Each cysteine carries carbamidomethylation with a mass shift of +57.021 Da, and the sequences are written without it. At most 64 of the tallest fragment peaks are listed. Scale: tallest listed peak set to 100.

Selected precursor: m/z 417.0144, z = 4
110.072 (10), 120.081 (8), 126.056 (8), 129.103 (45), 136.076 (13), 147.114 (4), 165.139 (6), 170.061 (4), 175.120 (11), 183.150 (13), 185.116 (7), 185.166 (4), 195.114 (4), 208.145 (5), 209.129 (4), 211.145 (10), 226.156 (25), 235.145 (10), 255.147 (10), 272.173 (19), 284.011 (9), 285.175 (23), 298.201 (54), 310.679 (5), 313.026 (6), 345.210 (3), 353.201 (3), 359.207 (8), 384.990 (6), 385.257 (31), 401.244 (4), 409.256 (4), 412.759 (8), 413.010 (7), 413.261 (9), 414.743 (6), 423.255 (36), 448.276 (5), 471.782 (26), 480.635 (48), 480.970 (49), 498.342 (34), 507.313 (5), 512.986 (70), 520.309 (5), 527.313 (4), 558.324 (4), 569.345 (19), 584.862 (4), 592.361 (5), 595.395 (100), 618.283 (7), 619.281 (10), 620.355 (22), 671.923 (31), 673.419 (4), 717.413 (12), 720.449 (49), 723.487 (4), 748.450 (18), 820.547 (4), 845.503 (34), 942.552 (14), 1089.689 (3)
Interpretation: KPPPRPTAPKPLLPR, 99%
Formula: C78H133N23O17
Explained intensity: 73%
Observed mass: 1664.028 Da
Residues the ladder does not order: P4-R5, T7-A8
Peak assignments: 175.120 -> y1 | 272.173 -> y2 | 385.257 -> y3 | 498.342 -> y4 | 595.395 -> y5 | 298.201 -> y5²⁺ | 723.487 -> y6 | 820.547 -> y7 | 1089.689 -> y10 | 671.923 -> y12²⁺ | 720.449 -> y13²⁺ | 480.635 -> y13³⁺ | 512.986 -> y14³⁺ | 384.990 -> y14⁴⁺ | 226.156 -> b2 | 673.419 -> b6 | 845.503 -> b8 | 423.255 -> b8²⁺ | 942.552 -> b9 | 471.782 -> b9²⁺ | 255.147 -> y2-NH3 | 208.145 -> b2-H2O | 209.129 -> b2-NH3 | 414.743 -> b8-NH3²⁺ | 527.313 -> b10-NH3²⁺ | 412.759 -> parent-NH3⁴⁺ | 183.150 -> internal PL-CO | 195.114 -> internal PP | 211.145 -> internal PL | 620.355 -> internal PPRPTA | 413.010 -> parent-NH3⁴⁺ 13C | 413.261 -> parent-NH3⁴⁺ 13C2 | 480.970 -> y13³⁺ 13C

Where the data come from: Species of origin: Homo sapiens. The enzyme used for digestion was trypsin. The spectra were recorded with HCD fragmentation.